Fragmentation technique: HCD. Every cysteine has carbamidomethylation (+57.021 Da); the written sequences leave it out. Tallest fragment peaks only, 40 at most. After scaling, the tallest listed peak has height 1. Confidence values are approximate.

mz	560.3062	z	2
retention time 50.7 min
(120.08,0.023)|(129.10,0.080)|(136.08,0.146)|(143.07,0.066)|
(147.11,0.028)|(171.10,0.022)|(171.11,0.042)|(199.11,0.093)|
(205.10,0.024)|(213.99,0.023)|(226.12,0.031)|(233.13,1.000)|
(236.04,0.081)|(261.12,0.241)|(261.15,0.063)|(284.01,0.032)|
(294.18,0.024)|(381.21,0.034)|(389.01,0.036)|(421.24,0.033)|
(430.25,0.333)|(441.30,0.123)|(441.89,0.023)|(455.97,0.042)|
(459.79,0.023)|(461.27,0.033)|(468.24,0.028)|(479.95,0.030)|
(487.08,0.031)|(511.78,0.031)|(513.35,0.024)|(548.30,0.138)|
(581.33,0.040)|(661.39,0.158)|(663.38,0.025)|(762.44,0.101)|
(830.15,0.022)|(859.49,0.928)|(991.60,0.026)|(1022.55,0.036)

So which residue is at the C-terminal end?
Residue: lysine (K).

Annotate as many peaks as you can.
y1 147.11 | y2 261.15 | y4 461.27 | y5 548.30 | y6 661.39 | y7 762.44 | y8 859.49 | y8²⁺ 430.25 | y9 1022.55 | y9²⁺ 511.78 | b2 261.12 | y1-H2O 129.10 | y8-H2O²⁺ 421.24 | a2 233.13 | int PT-CO 171.11 | int PT 199.11 | imm. Y 136.08

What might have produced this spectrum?
PYPTISSINK
Certainty: high

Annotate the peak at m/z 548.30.
m/z 548.30 is identified as y5, representing the last 5 residues (SSINK), charge 1+.

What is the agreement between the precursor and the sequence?
The calculated m/z comes out at 560.3059, for an error of +0.6 ppm.

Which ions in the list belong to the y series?
y1, y2, y4, y5, y6, y7, y8 and y9.

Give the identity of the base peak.
At m/z 233.13 the ion is a2, which denotes the first 2 residues (PY), charge 1+, minus CO.